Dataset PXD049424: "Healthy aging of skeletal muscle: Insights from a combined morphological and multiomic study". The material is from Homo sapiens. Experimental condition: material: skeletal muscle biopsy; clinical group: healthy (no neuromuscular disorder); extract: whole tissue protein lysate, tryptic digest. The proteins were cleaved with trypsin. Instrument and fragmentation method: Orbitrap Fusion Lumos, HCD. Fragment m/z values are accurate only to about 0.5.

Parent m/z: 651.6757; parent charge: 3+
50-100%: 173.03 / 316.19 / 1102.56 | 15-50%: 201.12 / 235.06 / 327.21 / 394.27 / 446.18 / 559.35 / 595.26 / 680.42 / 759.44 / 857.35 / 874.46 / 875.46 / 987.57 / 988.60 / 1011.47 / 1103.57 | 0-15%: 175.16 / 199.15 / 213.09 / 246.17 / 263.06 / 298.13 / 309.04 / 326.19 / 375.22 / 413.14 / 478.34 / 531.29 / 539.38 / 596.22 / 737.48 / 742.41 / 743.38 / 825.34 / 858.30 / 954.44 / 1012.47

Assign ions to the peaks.
175.16: y1 +R; 375.22: y3 +VT; 595.26: y5 +GY; 298.13: y5++; 742.41: y6 +F; 857.35: y7 +D; 954.44: y8 +P; 1011.47: y9 +G; 263.06: b2 +DF; 235.06: a2; 596.22: y5 13C; 1012.47: y9 13C

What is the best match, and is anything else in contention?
{"DFPVKELLGPDFGYVTR": 0.99}

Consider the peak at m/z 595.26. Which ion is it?
That peak, m/z 595.26, is y5: the last 5 residues (GYVTR), charge 1+.

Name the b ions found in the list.
b2.